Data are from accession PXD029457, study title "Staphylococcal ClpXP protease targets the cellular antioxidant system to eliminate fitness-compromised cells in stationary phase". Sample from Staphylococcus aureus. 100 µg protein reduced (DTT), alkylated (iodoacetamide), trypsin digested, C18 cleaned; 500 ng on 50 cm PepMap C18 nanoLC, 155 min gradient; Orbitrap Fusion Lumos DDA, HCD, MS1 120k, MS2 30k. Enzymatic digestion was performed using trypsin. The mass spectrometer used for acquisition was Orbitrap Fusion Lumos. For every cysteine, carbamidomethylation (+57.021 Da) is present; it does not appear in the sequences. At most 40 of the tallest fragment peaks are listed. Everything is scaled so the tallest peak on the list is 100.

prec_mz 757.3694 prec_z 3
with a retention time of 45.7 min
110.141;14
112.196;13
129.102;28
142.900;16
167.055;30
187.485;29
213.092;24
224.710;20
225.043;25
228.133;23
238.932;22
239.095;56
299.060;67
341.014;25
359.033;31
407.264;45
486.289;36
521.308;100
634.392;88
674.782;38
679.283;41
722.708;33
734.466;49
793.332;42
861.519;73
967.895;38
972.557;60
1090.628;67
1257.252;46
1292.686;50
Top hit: ANNHNQNGQDSTQQVINFLK (0.90)
PTMs: none | Formula: C94H148N32O34 | Calculated mass: 2269.0836 Da | Explained intensity: 50%
Peaks accounted for: 521.308 -> y4+ | 634.392 -> y5+ | 861.519 -> y7+ | 1090.628 -> y9+ | 972.557 -> y8-NH3+ | 1292.686 -> y11+ | 407.264 -> y3+ | 793.332 -> b7+ | 679.283 -> b6+ | 129.102 -> y1-H2O+ | 228.133 -> int(QV)